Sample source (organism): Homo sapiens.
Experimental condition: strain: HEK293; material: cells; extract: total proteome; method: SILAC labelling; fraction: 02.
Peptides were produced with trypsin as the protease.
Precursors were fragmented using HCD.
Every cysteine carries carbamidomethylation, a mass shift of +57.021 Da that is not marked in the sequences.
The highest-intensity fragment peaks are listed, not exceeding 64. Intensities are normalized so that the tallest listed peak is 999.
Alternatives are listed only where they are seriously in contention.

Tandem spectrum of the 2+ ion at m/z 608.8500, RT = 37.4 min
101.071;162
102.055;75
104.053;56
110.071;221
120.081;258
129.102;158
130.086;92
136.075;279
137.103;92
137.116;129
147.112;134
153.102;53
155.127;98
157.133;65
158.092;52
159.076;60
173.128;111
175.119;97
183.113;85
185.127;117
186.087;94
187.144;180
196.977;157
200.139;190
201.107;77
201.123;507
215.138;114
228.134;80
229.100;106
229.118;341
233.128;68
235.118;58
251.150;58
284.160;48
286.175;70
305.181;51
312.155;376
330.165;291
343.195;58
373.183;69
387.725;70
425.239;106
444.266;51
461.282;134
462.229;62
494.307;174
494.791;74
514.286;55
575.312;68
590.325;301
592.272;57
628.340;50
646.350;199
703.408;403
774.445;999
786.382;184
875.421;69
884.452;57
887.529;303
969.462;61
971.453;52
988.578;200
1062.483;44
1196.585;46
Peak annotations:
- 147.112: y1 +K
- 461.282: y4 +SAR
- 590.325: y5 +E
- 703.408: y6 +I
- 774.445: y7 +A
- 387.725: y7 2+
- 887.529: y8 +I
- 444.266: y8 2+
- 988.578: y9 +T
- 494.791: y9 2+
- 229.118: b2 +DL
- 330.165: b3 +T
- 514.286: b5 +IA
- 129.102: y1-H2O
- 130.086: y1-NH3
- 312.155: b3-H2O
- 425.239: b4-H2O
- 201.123: a2
- 157.133: int. IA-CO
- 159.076: int. SA
- 185.127: int. IA
- 187.144: int. LT-CO
- 215.138: int. LT
- 286.175: int. TIA
- 102.055: immonium E
Top hit: DLTIAIESARK
Chance of being right: 99%
Elemental formula: C52H93N15O18 | Calculated monoisotopic mass: 1215.6823 Da | Bond coverage: 7 of 10 | Protein's organism: Homo sapiens